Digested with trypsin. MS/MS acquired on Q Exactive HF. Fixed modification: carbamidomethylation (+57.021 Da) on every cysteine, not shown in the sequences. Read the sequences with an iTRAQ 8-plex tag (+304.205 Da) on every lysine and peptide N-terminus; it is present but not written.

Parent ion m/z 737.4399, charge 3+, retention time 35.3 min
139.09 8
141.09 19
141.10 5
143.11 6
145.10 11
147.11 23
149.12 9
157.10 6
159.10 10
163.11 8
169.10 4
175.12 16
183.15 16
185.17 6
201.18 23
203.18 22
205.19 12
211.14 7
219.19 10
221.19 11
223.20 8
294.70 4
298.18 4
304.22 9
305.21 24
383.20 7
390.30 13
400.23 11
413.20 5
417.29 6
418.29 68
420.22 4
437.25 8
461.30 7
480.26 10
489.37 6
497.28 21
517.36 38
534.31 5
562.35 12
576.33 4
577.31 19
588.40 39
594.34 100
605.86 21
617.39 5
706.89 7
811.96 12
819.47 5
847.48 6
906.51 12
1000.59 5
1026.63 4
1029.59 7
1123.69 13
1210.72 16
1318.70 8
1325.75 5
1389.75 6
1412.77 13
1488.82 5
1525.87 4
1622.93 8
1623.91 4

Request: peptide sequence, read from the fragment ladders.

The precursor ion at m/z 737.4399 carries charge 3+, so its neutral mass is 2209.298 Da.

y series read C-terminus first; origin at water plus a proton (19.018):
y1 175.12: +156.10 = R
y3 400.23: +225.11 = perhaps P + Q (order unknown)
y4 497.28: +97.05 = P
y5 594.34: +97.06 = P
y6 1026.63: +432.29 = K(+304.21)
y7 1123.69: +97.06 = P
y8 1210.72: +87.03 = S
y9 1325.75: +115.03 = D
y10 1412.77: +87.02 = S
y11 1525.87: +113.10 = L/I
y12 1622.93: +97.06 = P
The gap from the last y ion to the whole peptide (MH+) is 587.38, which corresponds to a gap (residues unknown)

The b ions, taken from the N-terminus, build up from a proton (1.007):
b1 418.29: +417.28 = L/I with the terminal +304.21
b2 517.36: +99.07 = V
b3 588.40: +71.04 = A
b? 1000.59: +412.19 = a gap (residues unknown)

Partial sequence: LVAPLSDSPKPP[gap 225.11]R. Mass does not tell L from I, so L stands for either.

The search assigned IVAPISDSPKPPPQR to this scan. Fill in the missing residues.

- PQ: calculated 225.111, observed 225.11
Whole peptide: calculated 2209.304 Da, measured 2209.298.

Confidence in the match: near certain
Peak assignments: 594.34 (y5); 418.29 (b1); 588.40 (b3); 517.36 (b2); 497.28 (y4); 605.86 (y8^2); 577.31 (y5-NH3); 1210.72 (y8); 175.12 (y1); 183.15 (internal PI-CO); 1123.69 (y7); 390.30 (a1); 1412.77 (y10); 811.96 (y12^2); 562.35 (y7^2); 400.23 (y3); 480.26 (y4-NH3); 1622.93 (y12); 211.14 (internal PI); 706.89 (y10^2); 383.20 (y3-NH3); 489.37 (a2); 847.48 (y13^2); 617.39 (internal SPK); 413.20 (internal PISD); 1325.75 (y9); 1000.59 (b7); 1026.63 (y6); 420.22 (internal PPPQ); 1525.87 (y11); 169.10 (internal AP); 298.18 (internal PIS)